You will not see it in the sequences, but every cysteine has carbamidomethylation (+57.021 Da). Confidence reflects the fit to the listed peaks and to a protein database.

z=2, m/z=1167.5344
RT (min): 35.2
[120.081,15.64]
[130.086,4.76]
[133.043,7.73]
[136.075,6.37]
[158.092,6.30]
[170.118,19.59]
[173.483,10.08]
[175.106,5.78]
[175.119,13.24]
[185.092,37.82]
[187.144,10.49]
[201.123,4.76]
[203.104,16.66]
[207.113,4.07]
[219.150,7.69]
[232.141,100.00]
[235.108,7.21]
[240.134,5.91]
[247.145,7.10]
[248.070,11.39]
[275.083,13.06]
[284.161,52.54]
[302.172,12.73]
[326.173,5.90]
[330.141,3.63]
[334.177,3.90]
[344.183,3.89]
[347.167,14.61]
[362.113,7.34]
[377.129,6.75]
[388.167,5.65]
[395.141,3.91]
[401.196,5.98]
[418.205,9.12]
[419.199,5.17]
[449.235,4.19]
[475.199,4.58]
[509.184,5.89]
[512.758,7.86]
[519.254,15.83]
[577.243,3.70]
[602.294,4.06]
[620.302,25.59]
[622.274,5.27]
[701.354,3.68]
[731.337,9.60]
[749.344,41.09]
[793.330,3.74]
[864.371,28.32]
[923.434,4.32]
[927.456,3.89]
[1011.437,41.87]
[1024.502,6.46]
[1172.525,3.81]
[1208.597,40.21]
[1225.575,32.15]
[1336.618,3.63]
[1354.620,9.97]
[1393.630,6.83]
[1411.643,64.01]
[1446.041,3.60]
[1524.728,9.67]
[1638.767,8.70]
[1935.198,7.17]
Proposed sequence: TTVFSCNLGEK(hib)FDETTADGR, probability 0.90
PTMs: hydroxyisobutyrylation on K11
Molecular formula: C98H152N26O38S
Precursor error: +2.6 ppm
Intensity explained: 81%
Bond coverage: 16 of 19
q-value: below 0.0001
Neutral mass: 2333.054 Da
Ions assigned: [(175.119, "y1"), (232.141, "y2"), (347.167, "y3"), (418.205, "y4"), (519.254, "y5"), (620.302, "y6"), (749.344, "y7"), (864.371, "y8"), (1011.437, "y9"), (1225.575, "y10"), (1354.620, "y11"), (1411.643, "y12"), (1524.728, "y13"), (1638.767, "y14"), (203.104, "b2"), (302.172, "b3"), (923.434, "b8"), (158.092, "y1-NH3"), (330.141, "y3-NH3"), (602.294, "y6-H2O"), (731.337, "y7-H2O"), (1336.618, "y11-H2O"), (1393.630, "y12-H2O"), (185.092, "b2-H2O"), (284.161, "b3-H2O"), (175.106, "a2"), (201.123, "int. TV"), (207.113, "int. FS-CO"), (219.150, "int. VF-CO"), (235.108, "int. FS"), (247.145, "int. VF"), (248.070, "int. SC"), (275.083, "int. CN"), (326.173, "int. EK(hib)-H2O"), (334.177, "int. VFS"), (344.183, "int. EK(hib)"), (362.113, "int. SCN"), (377.129, "int. FSC-H2O"), (388.167, "int. CNL"), (395.141, "int. FSC"), (475.199, "int. SCNL"), (509.184, "int. FSCN"), (120.081, "imm F"), (133.043, "imm C(cam)")]

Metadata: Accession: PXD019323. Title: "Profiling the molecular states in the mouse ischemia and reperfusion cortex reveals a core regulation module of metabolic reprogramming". Material from Mus musculus was analysed. Cleavage enzyme: trypsin. Mass spectrometer Q Exactive Plus, fragmentation HCD.